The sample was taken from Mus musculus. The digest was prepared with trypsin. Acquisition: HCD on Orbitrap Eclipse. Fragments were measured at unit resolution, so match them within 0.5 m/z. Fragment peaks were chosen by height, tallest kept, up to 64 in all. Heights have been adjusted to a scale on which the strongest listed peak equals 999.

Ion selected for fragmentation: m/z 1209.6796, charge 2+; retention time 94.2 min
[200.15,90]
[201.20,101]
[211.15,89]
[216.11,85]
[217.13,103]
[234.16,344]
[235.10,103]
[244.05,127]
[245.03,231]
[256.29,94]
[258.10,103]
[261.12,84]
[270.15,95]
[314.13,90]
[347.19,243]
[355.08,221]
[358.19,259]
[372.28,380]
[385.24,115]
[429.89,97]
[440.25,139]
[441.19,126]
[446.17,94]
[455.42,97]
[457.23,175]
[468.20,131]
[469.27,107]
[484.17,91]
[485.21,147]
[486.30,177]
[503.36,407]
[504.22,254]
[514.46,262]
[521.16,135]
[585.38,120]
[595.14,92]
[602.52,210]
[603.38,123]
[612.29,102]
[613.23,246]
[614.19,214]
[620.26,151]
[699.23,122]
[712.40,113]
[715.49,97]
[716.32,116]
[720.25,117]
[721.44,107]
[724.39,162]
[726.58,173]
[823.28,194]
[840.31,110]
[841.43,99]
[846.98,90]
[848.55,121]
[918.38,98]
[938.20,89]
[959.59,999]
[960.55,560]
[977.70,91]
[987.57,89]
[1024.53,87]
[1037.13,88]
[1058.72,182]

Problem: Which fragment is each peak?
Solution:
| m/z | ion |
|---|---|
| 234.16 | y2 |
| 347.19 | y3 |
| 446.17 | y4 |
| 503.36 | y5 |
| 602.52 | y6 |
| 715.49 | y7 |
| 959.59 | y9 |
| 1058.72 | y10 |
| 244.05 | b2 |
| 372.28 | b3 |
| 485.21 | b4 |
| 613.23 | b5 |
| 840.31 | b7 |
| 217.13 | y2-NH3 |
| 486.30 | y5-NH3 |
| 355.08 | b3-NH3 |
| 468.20 | b4-NH3 |
| 724.39 | b6-NH3 |
| 457.23 | a4 |
| 216.11 | a2 or y2-H2O |
| 585.38 | y6-NH3 or a5 |
| 960.55 | y9 M+1 |

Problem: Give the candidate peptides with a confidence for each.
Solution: QDQIQQVVNHGLVPFLVGVLSK 0.99

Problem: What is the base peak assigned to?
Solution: The ion at m/z 959.59 is y9, corresponding to the last 9 residues (PFLVGVLSK), charge 1+.

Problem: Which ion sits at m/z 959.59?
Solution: You are looking at y9 at m/z 959.59, which corresponds to the last 9 residues (PFLVGVLSK), charge 1+.